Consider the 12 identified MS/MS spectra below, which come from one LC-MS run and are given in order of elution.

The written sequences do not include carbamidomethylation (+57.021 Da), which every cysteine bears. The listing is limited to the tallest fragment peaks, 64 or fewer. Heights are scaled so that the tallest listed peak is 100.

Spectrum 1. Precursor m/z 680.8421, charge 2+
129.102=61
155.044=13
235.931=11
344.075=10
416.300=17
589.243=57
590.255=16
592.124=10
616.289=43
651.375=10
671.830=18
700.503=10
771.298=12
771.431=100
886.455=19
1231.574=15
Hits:
#1 KDETDPEEIRK as its M+1 isotope (90%)
Interpreted peaks: 129.102 = y1-H2O, 416.300 = y3, 589.243 = b5, 616.289 = y10++, 671.830 = precursor-NH3++, 771.431 = y6, 886.455 = y7, 1231.574 = y10

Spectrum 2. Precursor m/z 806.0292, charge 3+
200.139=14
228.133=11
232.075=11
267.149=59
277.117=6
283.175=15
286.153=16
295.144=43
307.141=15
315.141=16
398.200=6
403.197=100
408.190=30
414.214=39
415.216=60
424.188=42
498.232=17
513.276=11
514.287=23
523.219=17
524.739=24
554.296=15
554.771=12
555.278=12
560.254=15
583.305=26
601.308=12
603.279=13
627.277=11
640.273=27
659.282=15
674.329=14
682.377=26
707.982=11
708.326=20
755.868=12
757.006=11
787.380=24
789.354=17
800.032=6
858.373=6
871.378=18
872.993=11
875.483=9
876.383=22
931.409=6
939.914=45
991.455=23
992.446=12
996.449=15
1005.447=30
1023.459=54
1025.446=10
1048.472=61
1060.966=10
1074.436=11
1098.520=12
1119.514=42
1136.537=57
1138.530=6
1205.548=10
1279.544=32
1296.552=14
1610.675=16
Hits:
#1 FFELHDSFICAGGEPGKDTCK as its M+1 isotope (99%)
Interpreted peaks: 232.075 = internal CA, 267.149 = a2, 277.117 = internal FE, 283.175 = internal PGK, 295.144 = b2, 307.141 = y2, 398.200 = internal PGKD, 403.197 = y7++, 408.190 = y3, 424.188 = b3, 523.219 = y4, 524.739 = y10++, 560.254 = y11++, 640.273 = y12++, 659.282 = internal PGKDTC, 674.329 = b5, 708.326 = y6, 787.380 = y7-H2O, 789.354 = b6, 800.032 = precursor-NH3+++, 858.373 = b7-H2O, 871.378 = y16++, 876.383 = b7, 931.409 = y17-NH3++, 939.914 = y17++, 991.455 = y9, 996.449 = y18++, 1005.447 = b8-H2O, 1023.459 = b8, 1048.472 = y10, 1060.966 = y19++, 1119.514 = y11, 1136.537 = b9, 1279.544 = y12, 1296.552 = b10, 1610.675 = b14

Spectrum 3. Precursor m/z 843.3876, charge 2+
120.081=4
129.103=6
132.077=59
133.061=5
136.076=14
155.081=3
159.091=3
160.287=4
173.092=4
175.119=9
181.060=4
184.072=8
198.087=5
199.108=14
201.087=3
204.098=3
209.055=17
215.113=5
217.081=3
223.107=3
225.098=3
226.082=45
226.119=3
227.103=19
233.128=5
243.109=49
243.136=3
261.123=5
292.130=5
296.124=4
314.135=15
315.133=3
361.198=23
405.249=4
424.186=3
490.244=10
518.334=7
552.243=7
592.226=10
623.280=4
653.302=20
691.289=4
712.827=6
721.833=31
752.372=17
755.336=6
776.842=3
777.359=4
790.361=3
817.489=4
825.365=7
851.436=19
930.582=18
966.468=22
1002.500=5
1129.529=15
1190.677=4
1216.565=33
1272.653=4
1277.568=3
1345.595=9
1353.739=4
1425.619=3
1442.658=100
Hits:
#1 NQPESYDVVYEWR as its M+1 isotope (99%)
Interpreted peaks: 136.076 = imm(Y), 159.091 = imm(W), 175.119 = y1, 199.108 = internal PE-CO, 215.113 = a2, 217.081 = internal ES, 225.098 = b2-H2O, 226.082 = b2-NH3, 226.119 = internal QP, 227.103 = internal PE, 243.109 = b2, 296.124 = internal PES-H2O, 314.135 = internal PES, 361.198 = y2, 490.244 = y3, 592.226 = internal PESYD, 653.302 = y4, 691.289 = internal PESYDV, 712.827 = y11-H2O++, 721.833 = y11++, 752.372 = y5, 851.436 = y6, 966.468 = y7, 1129.529 = y8, 1216.565 = y9, 1345.595 = y10, 1425.619 = y11-NH3, 1442.658 = y11

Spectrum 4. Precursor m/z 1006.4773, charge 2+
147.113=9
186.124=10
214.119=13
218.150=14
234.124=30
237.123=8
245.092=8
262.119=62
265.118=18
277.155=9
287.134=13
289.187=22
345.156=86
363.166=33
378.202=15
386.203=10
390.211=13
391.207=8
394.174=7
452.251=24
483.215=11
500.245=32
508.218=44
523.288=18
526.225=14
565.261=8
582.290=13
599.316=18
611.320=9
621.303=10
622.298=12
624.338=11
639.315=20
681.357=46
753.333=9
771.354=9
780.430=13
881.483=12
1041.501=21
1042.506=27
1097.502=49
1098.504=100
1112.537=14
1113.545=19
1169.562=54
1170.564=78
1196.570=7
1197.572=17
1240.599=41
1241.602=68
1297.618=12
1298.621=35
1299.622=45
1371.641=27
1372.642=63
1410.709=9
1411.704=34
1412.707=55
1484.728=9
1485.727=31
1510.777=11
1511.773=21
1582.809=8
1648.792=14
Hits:
#1 NFTYLMAGACTVGTAYAAK as its M+2 isotope (99%)
Interpreted peaks: 147.113 = y1, 218.150 = y2, 234.124 = a2, 237.123 = internal TY-CO, 245.092 = b2-NH3, 262.119 = b2, 265.118 = internal TY, 277.155 = internal YL, 289.187 = y3, 345.156 = b3-H2O, 363.166 = b3, 378.202 = internal TYL, 452.251 = y4, 508.218 = b4-H2O, 523.288 = y5, 526.225 = b4, 611.320 = a5, 621.303 = b5-H2O, 624.338 = y6, 639.315 = b5, 681.357 = y7, 753.333 = b6-NH3, 780.430 = y8, 1041.501 = y10, 1042.506 = y10 isotope, 1112.537 = y11, 1113.545 = y11 isotope, 1169.562 = y12, 1170.564 = y12 isotope, 1240.599 = y13, 1241.602 = y13 isotope, 1371.641 = y14, 1372.642 = y14 isotope, 1484.728 = y15, 1485.727 = y15 isotope

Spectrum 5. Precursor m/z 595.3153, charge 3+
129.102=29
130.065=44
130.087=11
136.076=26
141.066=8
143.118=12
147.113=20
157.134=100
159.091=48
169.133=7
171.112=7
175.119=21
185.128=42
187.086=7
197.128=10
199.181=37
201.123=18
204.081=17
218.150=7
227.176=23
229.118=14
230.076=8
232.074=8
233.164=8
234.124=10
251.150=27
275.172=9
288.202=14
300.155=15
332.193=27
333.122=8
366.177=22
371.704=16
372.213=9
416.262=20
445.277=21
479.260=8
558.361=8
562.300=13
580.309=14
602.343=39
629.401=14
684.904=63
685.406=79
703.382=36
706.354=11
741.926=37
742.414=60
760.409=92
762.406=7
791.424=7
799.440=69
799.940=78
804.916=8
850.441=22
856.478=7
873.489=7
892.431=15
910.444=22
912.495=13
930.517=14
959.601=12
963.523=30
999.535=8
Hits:
#1 LHDLTWSGLGTWQLR as its M+1 isotope (99%)
Interpreted peaks: 159.091 = imm(W), 175.119 = y1, 251.150 = b2, 288.202 = y2, 366.177 = b3, 371.704 = y6-H2O++, 416.262 = y3, 479.260 = b4, 562.300 = b5-H2O, 580.309 = b5, 602.343 = y4, 703.382 = y5, 760.409 = y6, 804.916 = b14++, 856.478 = y7-NH3, 873.489 = y7, 892.431 = b8-H2O, 910.444 = b8, 912.495 = y8-H2O, 930.517 = y8, 999.535 = y9-H2O

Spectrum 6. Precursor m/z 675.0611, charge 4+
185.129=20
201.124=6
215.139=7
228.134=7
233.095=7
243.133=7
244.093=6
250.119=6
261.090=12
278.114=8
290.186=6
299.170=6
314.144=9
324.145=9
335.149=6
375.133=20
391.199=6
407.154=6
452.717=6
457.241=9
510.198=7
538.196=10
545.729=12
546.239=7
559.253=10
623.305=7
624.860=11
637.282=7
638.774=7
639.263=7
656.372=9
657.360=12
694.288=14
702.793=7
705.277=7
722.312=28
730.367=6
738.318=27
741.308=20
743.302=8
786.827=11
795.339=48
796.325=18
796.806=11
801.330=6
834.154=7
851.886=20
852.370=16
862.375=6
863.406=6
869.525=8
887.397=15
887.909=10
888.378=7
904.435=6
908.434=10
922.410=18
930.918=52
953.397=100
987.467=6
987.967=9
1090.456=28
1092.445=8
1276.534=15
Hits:
#1 AIMENYISALNAQWHPDCFVCR as its M+2 isotope (99%)
Interpreted peaks: 185.129 = b2, 201.124 = internal IS, 228.134 = internal LN, 233.095 = internal ME-CO, 244.093 = internal EN, 250.119 = internal NY-CO, 261.090 = internal ME, 278.114 = internal NY, 299.170 = internal ALN, 314.144 = internal NAQ, 324.145 = internal WH, 335.149 = y2, 375.133 = internal MEN, 391.199 = internal NYI, 407.154 = internal ENY, 538.196 = internal MENY, 545.729 = y8++, 559.253 = b5, 638.774 = y9++, 694.288 = y10-NH3++, 702.793 = y10++, 722.312 = b6, 738.318 = y11++, 741.308 = y5, 786.827 = y12-NH3++, 795.339 = y12++, 851.886 = y13++, 863.406 = b15-NH3++, 887.397 = y14++, 904.435 = b8-H2O, 922.410 = y15-NH3++, 930.918 = y15++, 953.397 = y7, 987.467 = y16++, 987.967 = y16++ isotope, 1090.456 = y8, 1276.534 = y9

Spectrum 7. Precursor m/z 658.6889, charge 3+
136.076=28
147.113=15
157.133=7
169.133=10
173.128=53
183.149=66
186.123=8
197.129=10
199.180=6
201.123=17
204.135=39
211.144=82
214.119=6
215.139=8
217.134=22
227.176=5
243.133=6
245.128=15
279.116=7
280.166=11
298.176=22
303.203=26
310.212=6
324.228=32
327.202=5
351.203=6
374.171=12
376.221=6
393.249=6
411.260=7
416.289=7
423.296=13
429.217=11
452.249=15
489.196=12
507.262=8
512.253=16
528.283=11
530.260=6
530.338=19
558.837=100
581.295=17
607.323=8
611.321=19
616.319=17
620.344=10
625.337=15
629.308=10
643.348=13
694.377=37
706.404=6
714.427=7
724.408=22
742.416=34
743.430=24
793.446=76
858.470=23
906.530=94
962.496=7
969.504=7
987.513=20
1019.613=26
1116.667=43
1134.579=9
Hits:
#1 VPVTMTLPFEDNVNIVGK as its M+1 isotope (95%)
Interpreted peaks: 147.113 = y1, 169.133 = a2, 186.123 = y2-H2O, 197.129 = b2, 204.135 = y2, 280.166 = internal PVT-H2O, 298.176 = internal PVT, 303.203 = y3, 327.202 = internal VNI, 374.171 = internal PFE, 416.289 = y4, 429.217 = internal PVTM, 489.196 = internal PFED, 528.283 = b5, 530.260 = internal PVTMT, 607.323 = y11-H2O++, 611.321 = b6-H2O, 616.319 = y11++, 643.348 = internal PVTMTL, 714.427 = a7, 724.408 = b7-H2O, 742.416 = b7, 858.470 = y8, 969.504 = y9-H2O, 987.513 = y9, 1134.579 = y10

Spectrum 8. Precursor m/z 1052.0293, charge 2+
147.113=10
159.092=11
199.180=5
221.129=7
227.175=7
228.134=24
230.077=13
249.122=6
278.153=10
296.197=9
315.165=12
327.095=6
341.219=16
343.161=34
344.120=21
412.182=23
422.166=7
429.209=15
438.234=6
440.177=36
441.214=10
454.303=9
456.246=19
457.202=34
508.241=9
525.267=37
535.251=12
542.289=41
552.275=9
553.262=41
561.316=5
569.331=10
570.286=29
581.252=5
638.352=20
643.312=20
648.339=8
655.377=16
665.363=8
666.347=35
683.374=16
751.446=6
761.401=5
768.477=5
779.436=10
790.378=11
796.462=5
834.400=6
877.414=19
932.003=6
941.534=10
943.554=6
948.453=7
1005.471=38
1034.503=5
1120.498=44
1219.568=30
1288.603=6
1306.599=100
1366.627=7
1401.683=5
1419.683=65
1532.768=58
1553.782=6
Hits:
#1 LNDGGILLSVDGASFTTYMK as its M+1 isotope (99%)
Interpreted peaks: 147.113 = y1, 199.180 = internal IL-CO, 221.129 = internal FT-CO, 227.175 = internal IL, 228.134 = b2, 230.077 = internal ND, 249.122 = internal FT, 278.153 = y2, 315.165 = a3, 341.219 = internal GGIL, 343.161 = b3, 344.120 = internal NDGG, 429.209 = a5, 440.177 = b5-NH3, 441.214 = y3, 457.202 = b5, 542.289 = a6, 552.275 = b6-H2O, 553.262 = b6-NH3, 570.286 = b6, 643.312 = y5, 655.377 = a7, 665.363 = b7-H2O, 666.347 = b7-NH3, 683.374 = b7, 779.436 = b8-NH3, 790.378 = y6, 796.462 = b8, 877.414 = y7, 948.453 = y8, 1005.471 = y9, 1120.498 = y10, 1219.568 = y11, 1306.599 = y12, 1401.683 = y13-H2O, 1419.683 = y13, 1532.768 = y14

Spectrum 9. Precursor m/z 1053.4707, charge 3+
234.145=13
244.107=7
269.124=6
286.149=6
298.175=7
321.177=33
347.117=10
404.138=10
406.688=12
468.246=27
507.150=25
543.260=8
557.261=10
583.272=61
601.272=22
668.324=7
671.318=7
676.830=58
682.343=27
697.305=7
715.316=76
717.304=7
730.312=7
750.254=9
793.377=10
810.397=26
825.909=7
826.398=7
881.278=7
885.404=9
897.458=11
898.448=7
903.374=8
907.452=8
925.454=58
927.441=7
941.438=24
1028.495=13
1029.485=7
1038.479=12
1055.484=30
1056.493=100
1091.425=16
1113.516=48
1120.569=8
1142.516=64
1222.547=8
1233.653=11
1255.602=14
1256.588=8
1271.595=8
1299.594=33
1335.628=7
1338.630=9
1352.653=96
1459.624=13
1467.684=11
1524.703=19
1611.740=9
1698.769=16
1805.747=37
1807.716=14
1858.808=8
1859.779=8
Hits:
#1 ERWENPLMGWCSSGDPLSNMQVDFSSK as its M+1 isotope (99%)
Interpreted peaks: 234.145 = y2, 244.107 = internal GW, 269.124 = b2-NH3, 286.149 = b2, 298.175 = internal PLS, 321.177 = y3, 347.117 = internal WC, 404.138 = internal GWC, 406.688 = b6++, 468.246 = y4, 543.260 = internal PLSNM, 557.261 = b9++, 583.272 = y5, 601.272 = b4, 671.318 = internal PLSNMQ, 676.830 = y12++, 682.343 = y6, 697.305 = b5-H2O, 715.316 = b5, 730.312 = b11++, 793.377 = y7-NH3, 810.397 = y7, 897.458 = a7, 903.374 = b15++, 925.454 = b7, 941.438 = y8, 1028.495 = a8, 1038.479 = b8-H2O, 1055.484 = y9, 1056.493 = b8, 1113.516 = b9, 1142.516 = y10, 1255.602 = y11, 1271.595 = a10, 1299.594 = b10, 1335.628 = y12-NH3, 1352.653 = y12, 1459.624 = b11, 1467.684 = y13, 1524.703 = y14, 1611.740 = y15, 1698.769 = y16, 1805.747 = b15, 1858.808 = y17

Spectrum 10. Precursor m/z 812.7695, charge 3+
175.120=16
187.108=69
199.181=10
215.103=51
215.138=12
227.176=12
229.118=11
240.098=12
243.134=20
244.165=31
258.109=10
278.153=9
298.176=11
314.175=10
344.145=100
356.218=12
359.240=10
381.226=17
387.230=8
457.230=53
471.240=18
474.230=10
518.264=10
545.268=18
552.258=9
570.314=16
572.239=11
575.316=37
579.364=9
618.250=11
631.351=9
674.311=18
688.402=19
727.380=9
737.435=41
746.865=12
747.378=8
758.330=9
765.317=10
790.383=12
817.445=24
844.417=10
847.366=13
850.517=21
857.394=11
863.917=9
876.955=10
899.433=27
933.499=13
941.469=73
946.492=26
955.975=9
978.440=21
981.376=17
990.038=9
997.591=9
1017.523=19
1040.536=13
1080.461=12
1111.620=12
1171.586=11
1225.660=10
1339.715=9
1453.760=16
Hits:
#1 DVEIILEAVNNNNFIGTVVHPK as its M+1 isotope (99%)
Interpreted peaks: 187.108 = a2, 199.181 = internal II-CO, 215.103 = b2, 215.138 = internal EI-CO, 227.176 = internal II, 229.118 = internal VE, 243.134 = internal EI, 244.165 = y2, 344.145 = b3, 356.218 = internal EII, 381.226 = y3, 457.230 = b4, 570.314 = b5, 579.364 = y5, 727.380 = y13++, 737.435 = y7, 850.517 = y8, 876.955 = y16++, 933.499 = y17++, 990.038 = y18++, 997.591 = y9, 1111.620 = y10, 1225.660 = y11, 1339.715 = y12, 1453.760 = y13

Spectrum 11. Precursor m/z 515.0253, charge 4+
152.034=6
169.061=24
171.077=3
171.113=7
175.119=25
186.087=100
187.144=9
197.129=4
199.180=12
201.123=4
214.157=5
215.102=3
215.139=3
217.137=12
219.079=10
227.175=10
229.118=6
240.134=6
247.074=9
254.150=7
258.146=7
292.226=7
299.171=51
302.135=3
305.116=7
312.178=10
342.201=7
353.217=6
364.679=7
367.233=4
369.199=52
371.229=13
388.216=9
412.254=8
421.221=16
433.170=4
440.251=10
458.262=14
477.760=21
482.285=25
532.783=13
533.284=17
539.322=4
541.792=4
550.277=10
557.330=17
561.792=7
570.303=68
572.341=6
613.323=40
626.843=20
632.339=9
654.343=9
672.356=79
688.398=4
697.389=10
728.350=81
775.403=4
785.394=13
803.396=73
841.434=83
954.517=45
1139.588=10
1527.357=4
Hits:
#1 KEISVDMIGQILDMLGHR as its M+2 isotope (99%)
Interpreted peaks: 171.113 = internal IG, 175.119 = y1, 186.087 = internal GQ, 199.180 = internal IL-CO, 201.123 = internal IS, 215.102 = internal VD, 219.079 = internal DM-CO, 227.175 = internal IL, 229.118 = internal LD, 240.134 = b2-H2O, 247.074 = internal DM, 258.146 = b2, 299.171 = internal IGQ, 302.135 = internal SVD, 312.178 = y2, 342.201 = internal ILD, 353.217 = b3-H2O, 364.679 = y6++, 369.199 = y3, 371.229 = b3, 412.254 = internal IGQI, 421.221 = y7++, 440.251 = b4-H2O, 458.262 = b4, 477.760 = y8++, 482.285 = y4, 532.783 = y9-H2O++, 533.284 = y9-H2O++ isotope, 539.322 = b5-H2O, 541.792 = y9++, 557.330 = b5, 561.792 = y10-NH3++, 570.303 = y10++, 613.323 = y5, 626.843 = y11++, 654.343 = b6-H2O, 672.356 = b6, 728.350 = y6, 775.403 = a7, 803.396 = b7, 841.434 = y7, 954.517 = y8

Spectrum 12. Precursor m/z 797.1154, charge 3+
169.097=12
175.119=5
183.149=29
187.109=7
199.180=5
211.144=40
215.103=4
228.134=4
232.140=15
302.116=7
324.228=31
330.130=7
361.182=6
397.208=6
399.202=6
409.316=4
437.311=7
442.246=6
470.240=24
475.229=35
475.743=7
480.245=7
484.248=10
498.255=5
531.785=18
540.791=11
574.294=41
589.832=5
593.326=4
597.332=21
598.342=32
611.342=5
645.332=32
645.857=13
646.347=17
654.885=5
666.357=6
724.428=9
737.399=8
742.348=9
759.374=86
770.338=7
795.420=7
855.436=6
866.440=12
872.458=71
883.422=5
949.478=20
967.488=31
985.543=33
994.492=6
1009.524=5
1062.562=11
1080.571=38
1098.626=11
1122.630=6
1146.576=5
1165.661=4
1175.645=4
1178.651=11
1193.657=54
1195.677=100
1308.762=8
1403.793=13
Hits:
#1 APPGFPGLETILPLLLNAVNEGR as its M+1 isotope (98%)
Interpreted peaks: 169.097 = b2, 175.119 = y1, 183.149 = internal LP-CO, 211.144 = internal LP, 228.134 = internal LN, 232.140 = y2, 324.228 = internal ILP, 361.182 = y3, 397.208 = internal PGLE, 399.202 = internal PPGF, 437.311 = internal ILPL, 442.246 = a5, 470.240 = b5, 475.229 = y4, 498.255 = internal PGLET, 574.294 = y5, 589.832 = y11-NH3++, 598.342 = y11++, 611.342 = internal PGLETI, 645.332 = y6, 654.885 = y12++, 737.399 = b8, 742.348 = y7-NH3, 759.374 = y7, 855.436 = y8-NH3, 866.440 = b9, 872.458 = y8, 949.478 = b10-H2O, 967.488 = b10, 985.543 = y9, 1062.562 = b11-H2O, 1080.571 = b11, 1098.626 = y10, 1165.661 = a12, 1175.645 = b12-H2O, 1178.651 = y11-NH3, 1193.657 = b12, 1195.677 = y11, 1308.762 = y12, 1403.793 = b14

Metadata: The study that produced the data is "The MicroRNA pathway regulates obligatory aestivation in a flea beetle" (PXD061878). Species sampled: Psylliodes chrysocephalus. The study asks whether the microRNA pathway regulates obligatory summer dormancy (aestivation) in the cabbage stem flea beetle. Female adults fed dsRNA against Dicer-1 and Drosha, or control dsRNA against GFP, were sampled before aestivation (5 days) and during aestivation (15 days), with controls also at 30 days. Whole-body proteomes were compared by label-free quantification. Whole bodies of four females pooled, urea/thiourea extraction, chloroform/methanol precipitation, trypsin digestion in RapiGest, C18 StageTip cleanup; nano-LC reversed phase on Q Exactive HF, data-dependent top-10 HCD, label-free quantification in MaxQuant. Experimental condition: material: whole body, adult females (pool of 4). Enzyme: trypsin. Fragmentation | HCD.